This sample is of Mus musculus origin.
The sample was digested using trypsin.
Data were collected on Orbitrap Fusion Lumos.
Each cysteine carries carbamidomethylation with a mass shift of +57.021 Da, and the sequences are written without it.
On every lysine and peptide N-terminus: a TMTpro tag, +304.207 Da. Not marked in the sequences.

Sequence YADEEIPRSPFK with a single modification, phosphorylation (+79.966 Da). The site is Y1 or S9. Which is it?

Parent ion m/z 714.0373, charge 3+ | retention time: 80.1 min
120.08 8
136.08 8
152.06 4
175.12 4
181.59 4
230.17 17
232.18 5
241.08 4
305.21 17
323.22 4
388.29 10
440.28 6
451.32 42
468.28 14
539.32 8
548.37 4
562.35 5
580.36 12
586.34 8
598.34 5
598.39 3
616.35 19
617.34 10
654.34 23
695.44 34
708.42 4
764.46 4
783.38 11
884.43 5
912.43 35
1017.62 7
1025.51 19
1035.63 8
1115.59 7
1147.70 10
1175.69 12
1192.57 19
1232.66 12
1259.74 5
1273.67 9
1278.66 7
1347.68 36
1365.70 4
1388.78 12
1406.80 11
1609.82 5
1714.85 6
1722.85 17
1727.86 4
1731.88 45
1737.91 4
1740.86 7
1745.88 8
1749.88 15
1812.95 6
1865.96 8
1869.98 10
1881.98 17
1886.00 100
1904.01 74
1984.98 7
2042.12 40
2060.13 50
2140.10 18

The site is S9, and the peptide is written YADEEIPRS[+79.9663]PFK. S9, not Y1, is consistent with b3 at 654.34, b5 at 912.43 and b6 at 1025.51.

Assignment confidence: 99%
Assignments: 451.32 = y1; 598.39 = y2; 695.44 = y3; 1115.59 = y6; 468.28 = b1; 539.32 = b2; 654.34 = b3; 783.38 = b4; 912.43 = b5; 1025.51 = b6; 1278.66 = b8; 764.46 = y4-H3PO4; 1017.62 = y6-H3PO4; 1259.74 = y8-H3PO4; 1388.78 = y9-H3PO4; 1347.68 = b9-H3PO4; 440.28 = a1; 884.43 = a5; 2140.10 = p; 120.08 = immonium F; 136.08 = immonium Y; 305.21 = whole tag